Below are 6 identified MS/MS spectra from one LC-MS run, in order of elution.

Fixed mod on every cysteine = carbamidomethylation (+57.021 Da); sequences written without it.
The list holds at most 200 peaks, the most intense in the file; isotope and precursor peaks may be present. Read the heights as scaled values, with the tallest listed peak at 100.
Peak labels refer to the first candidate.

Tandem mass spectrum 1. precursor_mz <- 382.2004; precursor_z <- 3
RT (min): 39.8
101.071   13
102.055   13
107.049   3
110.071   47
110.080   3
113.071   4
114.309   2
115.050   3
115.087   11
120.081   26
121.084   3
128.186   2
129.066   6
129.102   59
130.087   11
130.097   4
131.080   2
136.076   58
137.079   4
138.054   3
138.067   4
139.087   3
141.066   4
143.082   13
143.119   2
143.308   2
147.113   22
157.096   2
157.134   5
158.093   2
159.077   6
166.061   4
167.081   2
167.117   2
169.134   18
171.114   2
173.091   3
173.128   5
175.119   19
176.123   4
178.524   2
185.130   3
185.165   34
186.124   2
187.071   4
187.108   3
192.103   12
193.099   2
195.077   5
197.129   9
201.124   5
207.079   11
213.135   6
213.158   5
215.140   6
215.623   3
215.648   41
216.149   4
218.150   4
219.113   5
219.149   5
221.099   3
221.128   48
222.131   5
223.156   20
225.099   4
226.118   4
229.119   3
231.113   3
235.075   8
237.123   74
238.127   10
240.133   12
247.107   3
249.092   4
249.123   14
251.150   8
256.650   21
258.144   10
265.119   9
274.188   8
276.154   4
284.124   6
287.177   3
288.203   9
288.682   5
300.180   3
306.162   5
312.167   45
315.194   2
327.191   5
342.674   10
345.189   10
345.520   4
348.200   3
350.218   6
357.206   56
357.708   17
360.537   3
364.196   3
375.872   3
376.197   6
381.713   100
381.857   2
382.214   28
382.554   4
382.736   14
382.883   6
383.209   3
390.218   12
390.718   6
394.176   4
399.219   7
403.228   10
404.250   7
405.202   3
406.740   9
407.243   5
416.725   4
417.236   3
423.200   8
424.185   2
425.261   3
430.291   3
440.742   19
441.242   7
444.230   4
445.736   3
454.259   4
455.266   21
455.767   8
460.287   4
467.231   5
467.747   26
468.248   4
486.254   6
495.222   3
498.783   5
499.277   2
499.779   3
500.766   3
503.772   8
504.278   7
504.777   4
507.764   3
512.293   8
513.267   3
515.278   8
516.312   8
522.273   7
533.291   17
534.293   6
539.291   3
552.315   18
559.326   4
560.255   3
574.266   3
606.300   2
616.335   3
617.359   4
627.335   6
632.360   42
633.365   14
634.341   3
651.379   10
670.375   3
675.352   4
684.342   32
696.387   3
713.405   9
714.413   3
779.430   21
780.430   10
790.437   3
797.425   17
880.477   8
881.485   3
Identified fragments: 147.113 [y1 +K], 276.154 [y2 +E], 404.250 [y3 +K], 533.291 [y4 +E], 632.360 [y5 +V], 779.430 [y6 +F], 390.218 [y6²⁺], 880.477 [y7 +T], 440.742 [y7²⁺], 522.273 [y8²⁺ +Y], 265.119 [b2 +TY], 129.102 [y1-H2O], 130.087 [y1-NH3], 258.144 [y2-H2O], 515.278 [y4-H2O], 513.267 [y8-H2O²⁺], 247.107 [b2-H2O], 495.222 [b4-H2O], 237.123 [a2], 376.197 [prec-H2O³⁺], 486.254 [int. VEKE], 504.278 [int. FVEK], 102.055 [imm. E], 120.081 [imm. F], 136.076 [imm. Y], 121.084 [imm. F isotope], 137.079 [imm. Y isotope], 238.127 [a2 isotope], 390.718 [y6²⁺ isotope], 441.242 [y7²⁺ isotope], 534.293 [y4 isotope], 633.365 [y5 isotope], 780.430 [y6 isotope], 881.485 [y7 isotope]
Hits: {"TYTFVEKEK": "99%"}
Matched intensity: 30%
Likely also present: IVHIGDSHIR (3+, m/z 382.88): 175.119 [y1], 213.158 [b2], 288.203 [y2], 350.218 [b3], 425.261 [y3], 512.293 [y4], 684.342 [y6], 797.425 [y7]

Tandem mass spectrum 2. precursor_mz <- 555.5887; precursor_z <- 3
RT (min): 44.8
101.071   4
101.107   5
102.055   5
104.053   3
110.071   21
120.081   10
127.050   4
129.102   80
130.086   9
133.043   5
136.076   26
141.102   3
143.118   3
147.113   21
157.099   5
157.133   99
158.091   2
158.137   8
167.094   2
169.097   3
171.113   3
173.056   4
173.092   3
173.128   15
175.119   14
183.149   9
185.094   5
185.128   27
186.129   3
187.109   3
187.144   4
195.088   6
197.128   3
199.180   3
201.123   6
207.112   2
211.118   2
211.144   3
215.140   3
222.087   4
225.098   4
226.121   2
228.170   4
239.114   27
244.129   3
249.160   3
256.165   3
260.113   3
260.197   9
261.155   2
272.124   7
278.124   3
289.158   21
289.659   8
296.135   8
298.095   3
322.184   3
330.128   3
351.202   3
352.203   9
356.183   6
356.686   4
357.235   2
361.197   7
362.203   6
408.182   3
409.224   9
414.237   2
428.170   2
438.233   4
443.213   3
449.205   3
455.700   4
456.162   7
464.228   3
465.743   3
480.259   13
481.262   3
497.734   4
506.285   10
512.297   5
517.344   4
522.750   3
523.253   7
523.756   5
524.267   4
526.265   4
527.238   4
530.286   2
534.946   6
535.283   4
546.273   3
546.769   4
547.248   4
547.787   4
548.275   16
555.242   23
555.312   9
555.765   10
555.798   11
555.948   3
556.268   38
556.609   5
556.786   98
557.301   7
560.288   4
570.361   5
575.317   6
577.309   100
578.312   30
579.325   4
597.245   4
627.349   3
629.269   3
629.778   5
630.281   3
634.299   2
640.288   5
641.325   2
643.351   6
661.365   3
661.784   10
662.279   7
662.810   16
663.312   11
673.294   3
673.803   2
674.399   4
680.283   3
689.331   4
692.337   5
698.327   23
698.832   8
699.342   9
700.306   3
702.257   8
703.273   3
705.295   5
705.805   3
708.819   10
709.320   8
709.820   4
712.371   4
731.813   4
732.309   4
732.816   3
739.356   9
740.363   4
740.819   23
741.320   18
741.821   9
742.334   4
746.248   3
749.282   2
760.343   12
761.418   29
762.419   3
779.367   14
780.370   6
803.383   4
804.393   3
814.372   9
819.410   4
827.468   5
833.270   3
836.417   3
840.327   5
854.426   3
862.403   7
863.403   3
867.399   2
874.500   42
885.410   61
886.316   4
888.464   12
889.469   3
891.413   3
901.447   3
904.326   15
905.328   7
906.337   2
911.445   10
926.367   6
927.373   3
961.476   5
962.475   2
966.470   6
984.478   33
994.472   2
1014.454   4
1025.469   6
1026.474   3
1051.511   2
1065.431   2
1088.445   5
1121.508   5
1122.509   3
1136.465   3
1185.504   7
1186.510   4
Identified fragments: 175.119 [y1 +R], 322.184 [y2 +F], 409.224 [y3 +S], 577.309 [y5 +PA], 289.158 [y5²⁺], 692.337 [y6 +D], 779.367 [y7 +S], 1025.469 [y9 +VM(+15.99)], 661.784 [y11²⁺ +HC], 705.295 [y12²⁺ +S], 740.819 [y13²⁺ +A], 185.128 [b2 +AI], 256.165 [b3 +A], 480.259 [b5 +SH], 640.288 [b6 +C], 739.356 [b7 +V], 1088.445 [b10 +M(+15.99)SD], 1185.504 [b11 +P], 158.091 [y1-NH3], 560.288 [y5-NH3], 862.403 [y8-CH4SO], 961.476 [y9-CH4SO], 1121.508 [y10-CH4SO], 708.819 [y13-CH4SO²⁺], 731.813 [y13-H2O²⁺], 732.309 [y13-NH3²⁺], 157.133 [a2], 228.170 [a3], 278.124 [int. ASH-H2O], 296.135 [int. ASH], 104.053 [imm. M], 110.071 [imm. H], 120.081 [imm. F], 133.043 [imm. C(cam)], 158.137 [a2 isotope], 186.129 [b2 isotope], 289.659 [y5²⁺ isotope], 481.262 [b5 isotope], 578.312 [y5 isotope], 709.320 [y13-CH4SO²⁺ isotope], 709.820 [y13-CH4SO²⁺ 2nd isotope], 732.816 [y13-NH3²⁺ isotope], 740.363 [b7 isotope], 741.320 [y13²⁺ isotope], 741.821 [y13²⁺ 2nd isotope], 780.370 [y7 isotope], 863.403 [y8-CH4SO isotope], 962.475 [y9-CH4SO isotope], 1026.474 [y9 isotope], 1122.509 [y10-CH4SO isotope], 1186.510 [b11 isotope]
Hits: {"AIASHCVM(+15.99)SDPASFR": "99%"}
Matched intensity: 34%

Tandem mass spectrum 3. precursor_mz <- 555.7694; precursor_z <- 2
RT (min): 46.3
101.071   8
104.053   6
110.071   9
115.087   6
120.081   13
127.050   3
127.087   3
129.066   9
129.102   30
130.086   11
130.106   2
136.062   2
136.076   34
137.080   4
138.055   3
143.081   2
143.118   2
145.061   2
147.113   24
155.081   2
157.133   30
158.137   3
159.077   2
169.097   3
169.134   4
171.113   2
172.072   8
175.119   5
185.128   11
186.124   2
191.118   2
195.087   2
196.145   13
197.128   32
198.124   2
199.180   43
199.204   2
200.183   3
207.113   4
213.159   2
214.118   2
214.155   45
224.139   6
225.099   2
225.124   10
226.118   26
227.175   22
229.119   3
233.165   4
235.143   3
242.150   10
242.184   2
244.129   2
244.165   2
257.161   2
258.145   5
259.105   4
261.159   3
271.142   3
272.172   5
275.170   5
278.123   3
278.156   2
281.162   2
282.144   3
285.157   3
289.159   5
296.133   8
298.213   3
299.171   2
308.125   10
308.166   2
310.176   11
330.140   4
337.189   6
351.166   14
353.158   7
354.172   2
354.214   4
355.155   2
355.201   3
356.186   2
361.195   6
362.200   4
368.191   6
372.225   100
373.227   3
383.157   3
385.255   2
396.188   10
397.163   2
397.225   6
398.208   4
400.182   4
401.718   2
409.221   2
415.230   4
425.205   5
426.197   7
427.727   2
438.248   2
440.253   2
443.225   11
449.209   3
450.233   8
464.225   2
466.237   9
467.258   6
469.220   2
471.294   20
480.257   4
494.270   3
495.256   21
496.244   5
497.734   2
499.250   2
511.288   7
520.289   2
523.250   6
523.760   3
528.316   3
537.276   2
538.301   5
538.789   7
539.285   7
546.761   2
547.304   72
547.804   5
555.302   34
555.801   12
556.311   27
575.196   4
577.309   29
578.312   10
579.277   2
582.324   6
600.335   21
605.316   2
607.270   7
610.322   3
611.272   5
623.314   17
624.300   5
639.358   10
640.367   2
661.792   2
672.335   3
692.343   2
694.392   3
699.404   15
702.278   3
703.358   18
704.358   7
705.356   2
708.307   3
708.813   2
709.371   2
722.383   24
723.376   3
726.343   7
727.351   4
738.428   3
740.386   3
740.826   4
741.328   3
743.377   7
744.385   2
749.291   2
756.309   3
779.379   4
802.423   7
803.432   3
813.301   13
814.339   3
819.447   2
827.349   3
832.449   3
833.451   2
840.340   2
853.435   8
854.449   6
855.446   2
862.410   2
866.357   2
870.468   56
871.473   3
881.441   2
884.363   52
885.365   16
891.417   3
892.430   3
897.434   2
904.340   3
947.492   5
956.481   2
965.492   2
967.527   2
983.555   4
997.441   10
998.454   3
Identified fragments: 147.113 [y1 +K], 310.176 [y2 +Y], 425.205 [y3 +D], 496.244 [y4 +A], 611.272 [y5 +D], 884.363 [y8 +ASD], 997.441 [y9 +L], 227.175 [b2 +LL], 298.213 [b3 +A], 129.102 [y1-H2O], 130.086 [y1-NH3], 866.357 [y8-H2O], 199.180 [a2], 546.761 [prec-H2O²⁺], 136.076 [imm. Y], 130.106 [y1-H2O isotope], 137.080 [imm. Y isotope], 200.183 [a2 isotope], 885.365 [y8 isotope]
Hits: {"LLASDDADYK": "99%"}
Matched intensity: 18%
Likely also present: QIGNVEVPQK (2+, m/z 556.31): 242.150 [b2], 275.170 [y2], 299.171 [b3], 372.225 [y3], 471.294 [y4], 600.335 [y5], 699.404 [y6], 870.468 [y8], 983.555 [y9]

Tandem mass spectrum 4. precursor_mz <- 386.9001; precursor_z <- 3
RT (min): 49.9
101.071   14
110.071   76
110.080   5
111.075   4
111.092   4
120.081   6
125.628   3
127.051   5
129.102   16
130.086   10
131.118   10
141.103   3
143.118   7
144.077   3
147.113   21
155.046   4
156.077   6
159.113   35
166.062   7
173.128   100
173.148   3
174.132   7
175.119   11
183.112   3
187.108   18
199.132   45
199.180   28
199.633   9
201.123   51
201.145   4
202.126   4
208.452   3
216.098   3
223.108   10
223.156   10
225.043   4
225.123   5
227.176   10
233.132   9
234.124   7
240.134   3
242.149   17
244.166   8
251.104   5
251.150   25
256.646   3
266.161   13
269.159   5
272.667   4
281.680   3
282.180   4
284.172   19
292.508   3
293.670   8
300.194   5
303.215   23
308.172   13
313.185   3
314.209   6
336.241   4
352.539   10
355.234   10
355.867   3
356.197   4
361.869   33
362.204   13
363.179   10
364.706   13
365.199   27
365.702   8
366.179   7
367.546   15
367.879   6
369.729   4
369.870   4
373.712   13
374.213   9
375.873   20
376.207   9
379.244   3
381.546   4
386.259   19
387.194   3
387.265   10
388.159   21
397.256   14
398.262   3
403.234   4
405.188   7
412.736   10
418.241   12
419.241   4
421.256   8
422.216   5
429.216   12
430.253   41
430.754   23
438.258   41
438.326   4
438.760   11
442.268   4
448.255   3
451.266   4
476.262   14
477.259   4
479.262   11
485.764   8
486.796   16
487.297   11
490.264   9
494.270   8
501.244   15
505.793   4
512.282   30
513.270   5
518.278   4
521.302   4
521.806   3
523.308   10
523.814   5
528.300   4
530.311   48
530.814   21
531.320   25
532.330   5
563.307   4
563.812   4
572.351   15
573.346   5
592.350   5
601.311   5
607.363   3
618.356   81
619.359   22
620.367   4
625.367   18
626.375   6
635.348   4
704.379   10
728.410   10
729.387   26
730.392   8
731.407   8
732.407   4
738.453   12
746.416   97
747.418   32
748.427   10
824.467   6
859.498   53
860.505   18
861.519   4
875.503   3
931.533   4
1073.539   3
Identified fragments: 147.113 [y1 +K], 303.215 [y2 +R], 418.241 [y3 +D], 618.356 [y5 +SI], 746.416 [y6 +Q], 373.712 [y6²⁺], 859.498 [y7 +I], 430.253 [y7²⁺], 486.796 [y8²⁺ +I], 530.311 [y9²⁺ +S], 187.108 [b2 +VS], 300.194 [b3 +I], 129.102 [y1-H2O], 130.086 [y1-NH3], 728.410 [y6-H2O], 729.387 [y6-NH3], 364.706 [y6-H2O²⁺], 365.199 [y6-NH3²⁺], 521.302 [y9-H2O²⁺], 282.180 [b3-H2O], 159.113 [a2], 314.209 [int. SII], 355.234 [int. IIQ], 442.268 [int. SIIQ], 101.071 [imm. Q], 365.702 [y6-NH3²⁺ isotope], 374.213 [y6²⁺ isotope], 419.241 [y3 isotope], 430.754 [y7²⁺ isotope], 487.297 [y8²⁺ isotope], 521.806 [y9-H2O²⁺ isotope], 530.814 [y9²⁺ isotope], 531.320 [y9²⁺ 2nd isotope], 619.359 [y5 isotope], 620.367 [y5 2nd isotope], 730.392 [y6-NH3 isotope], 747.418 [y6 isotope], 748.427 [y6 2nd isotope], 860.505 [y7 isotope]
Hits: {"VSIIQSIDRK": "99%"}
Matched intensity: 40%
Likely also present: NGIHIIDLHK (3+, m/z 387.23): 284.172 [y2], 397.256 [y3], 422.216 [b4], 512.282 [y4], 625.367 [y5], 738.453 [y6]

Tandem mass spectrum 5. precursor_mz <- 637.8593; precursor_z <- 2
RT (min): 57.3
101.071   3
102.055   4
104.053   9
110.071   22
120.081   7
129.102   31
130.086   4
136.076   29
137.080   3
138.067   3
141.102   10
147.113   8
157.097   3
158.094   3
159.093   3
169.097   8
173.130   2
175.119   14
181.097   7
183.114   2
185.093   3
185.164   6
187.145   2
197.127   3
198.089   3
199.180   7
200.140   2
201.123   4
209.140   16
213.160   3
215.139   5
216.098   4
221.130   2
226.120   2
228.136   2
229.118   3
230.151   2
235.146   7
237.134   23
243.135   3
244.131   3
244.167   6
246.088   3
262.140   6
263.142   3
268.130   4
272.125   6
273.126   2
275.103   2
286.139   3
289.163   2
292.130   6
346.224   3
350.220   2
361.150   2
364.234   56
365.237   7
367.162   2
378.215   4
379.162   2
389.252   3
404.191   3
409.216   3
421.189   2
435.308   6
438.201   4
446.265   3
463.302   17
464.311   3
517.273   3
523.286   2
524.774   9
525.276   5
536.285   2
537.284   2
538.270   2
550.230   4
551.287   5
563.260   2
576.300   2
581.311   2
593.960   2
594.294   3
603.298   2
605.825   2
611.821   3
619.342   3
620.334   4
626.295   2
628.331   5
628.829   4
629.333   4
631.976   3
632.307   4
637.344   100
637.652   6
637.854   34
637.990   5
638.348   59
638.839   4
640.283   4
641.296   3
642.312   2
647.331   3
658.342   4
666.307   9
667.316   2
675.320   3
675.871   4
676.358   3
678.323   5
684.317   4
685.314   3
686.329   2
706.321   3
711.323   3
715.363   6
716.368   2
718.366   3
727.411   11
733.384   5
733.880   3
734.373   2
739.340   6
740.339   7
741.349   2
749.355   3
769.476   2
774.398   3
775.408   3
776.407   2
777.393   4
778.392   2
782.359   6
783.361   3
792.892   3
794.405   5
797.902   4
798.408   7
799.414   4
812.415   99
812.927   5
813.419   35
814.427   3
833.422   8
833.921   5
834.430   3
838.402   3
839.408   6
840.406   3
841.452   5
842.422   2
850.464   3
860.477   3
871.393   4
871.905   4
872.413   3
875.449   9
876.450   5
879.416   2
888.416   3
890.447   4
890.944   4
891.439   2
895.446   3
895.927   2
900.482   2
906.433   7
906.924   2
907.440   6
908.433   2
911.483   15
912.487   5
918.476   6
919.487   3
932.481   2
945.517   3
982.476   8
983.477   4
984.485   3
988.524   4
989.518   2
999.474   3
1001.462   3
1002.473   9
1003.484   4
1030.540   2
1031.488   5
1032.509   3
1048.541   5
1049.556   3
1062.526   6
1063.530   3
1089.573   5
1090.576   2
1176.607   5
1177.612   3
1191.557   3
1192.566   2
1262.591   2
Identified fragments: 147.113 [y1 +K], 262.140 [y2 +D], 446.265 [y4 +AI], 658.342 [y6 +PD], 715.363 [y7 +G], 812.415 [y8 +P], 911.483 [y9 +V], 1048.541 [y10 +H], 524.774 [y10²⁺], 364.234 [b3 +LIH], 463.302 [b4 +V], 129.102 [y1-H2O], 130.086 [y1-NH3], 244.131 [y2-H2O], 794.405 [y8-H2O], 1030.540 [y10-H2O], 346.224 [b3-H2O], 199.180 [a2], 435.308 [a4], 350.220 [int. IHV], 367.162 [int. PGPD], 438.201 [int. PGPDA], 551.287 [int. PGPDAI], 110.071 [imm. H], 365.237 [b3 isotope], 525.276 [y10²⁺ isotope], 716.368 [y7 isotope], 813.419 [y8 isotope], 814.427 [y8 2nd isotope], 912.487 [y9 isotope]
Hits: {"LIHVPGPDAIDK": "99%"}
Matched intensity: 30%

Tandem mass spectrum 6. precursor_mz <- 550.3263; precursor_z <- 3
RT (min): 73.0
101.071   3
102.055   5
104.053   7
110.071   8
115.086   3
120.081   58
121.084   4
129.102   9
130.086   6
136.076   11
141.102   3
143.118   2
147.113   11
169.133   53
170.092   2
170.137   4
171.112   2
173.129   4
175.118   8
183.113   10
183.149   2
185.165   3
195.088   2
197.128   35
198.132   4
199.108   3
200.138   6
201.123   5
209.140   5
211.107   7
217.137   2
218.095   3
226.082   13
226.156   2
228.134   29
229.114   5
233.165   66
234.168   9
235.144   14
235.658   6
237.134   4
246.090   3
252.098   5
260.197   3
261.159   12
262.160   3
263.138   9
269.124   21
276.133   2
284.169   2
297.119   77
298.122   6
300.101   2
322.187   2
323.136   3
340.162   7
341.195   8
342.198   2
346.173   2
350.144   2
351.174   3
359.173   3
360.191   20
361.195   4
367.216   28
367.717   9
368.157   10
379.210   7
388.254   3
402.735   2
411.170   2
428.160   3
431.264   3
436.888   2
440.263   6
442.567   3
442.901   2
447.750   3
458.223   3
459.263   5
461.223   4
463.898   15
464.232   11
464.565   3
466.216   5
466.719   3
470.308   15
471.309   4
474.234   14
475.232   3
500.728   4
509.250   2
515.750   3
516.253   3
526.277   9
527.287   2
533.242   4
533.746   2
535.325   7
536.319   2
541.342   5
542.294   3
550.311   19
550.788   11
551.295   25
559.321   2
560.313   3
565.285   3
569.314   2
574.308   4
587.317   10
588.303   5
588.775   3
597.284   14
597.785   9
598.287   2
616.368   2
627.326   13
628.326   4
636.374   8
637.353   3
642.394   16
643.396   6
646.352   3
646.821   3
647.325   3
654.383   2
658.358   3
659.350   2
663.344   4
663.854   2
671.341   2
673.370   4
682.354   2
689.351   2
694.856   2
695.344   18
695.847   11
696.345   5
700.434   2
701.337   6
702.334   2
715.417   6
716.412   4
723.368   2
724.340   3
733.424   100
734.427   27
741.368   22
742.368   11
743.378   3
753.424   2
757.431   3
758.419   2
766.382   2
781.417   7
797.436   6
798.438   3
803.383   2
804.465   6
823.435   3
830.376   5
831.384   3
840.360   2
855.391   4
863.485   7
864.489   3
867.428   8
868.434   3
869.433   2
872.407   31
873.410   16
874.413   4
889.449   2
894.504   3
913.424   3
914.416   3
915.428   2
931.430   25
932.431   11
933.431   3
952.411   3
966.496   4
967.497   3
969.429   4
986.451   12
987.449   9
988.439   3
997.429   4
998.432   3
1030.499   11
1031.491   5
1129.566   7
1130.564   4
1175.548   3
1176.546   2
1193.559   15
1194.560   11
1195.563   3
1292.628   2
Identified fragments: 175.118 [y1 +R], 470.308 [y4 +PVV], 235.658 [y4²⁺], 541.342 [y5 +A], 642.394 [y6 +T], 654.383 [y12²⁺], 229.114 [b2 +LD], 797.436 [b7], 894.504 [b8 +P], 447.750 [b8²⁺], 211.107 [b2-H2O], 201.123 [a2], 102.055 [imm. E], 471.309 [y4 isotope], 643.396 [y6 isotope], 798.438 [b7 isotope]
Hits: {"LDLPKETPITAPVVR": "90%"}
Matched intensity: 6%
Likely also present: FIPVYVTENM(+15.99)VGHK (3+, m/z 550.62): 147.113 [y1], 261.159 [b2], 284.169 [y2], 341.195 [y3], 440.263 [y4], 701.337 [y6], 830.376 [y7], 931.430 [y8], 1030.499 [y9], 1193.559 [y10], 1292.628 [y11]

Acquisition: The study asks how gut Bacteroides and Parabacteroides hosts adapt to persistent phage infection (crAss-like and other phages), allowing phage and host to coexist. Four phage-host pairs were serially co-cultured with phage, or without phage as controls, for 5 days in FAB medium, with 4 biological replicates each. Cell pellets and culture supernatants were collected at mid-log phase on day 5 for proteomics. The digestion used trypsin. Acquisition details: instrument Orbitrap Exploris 480, fragmentation HCD.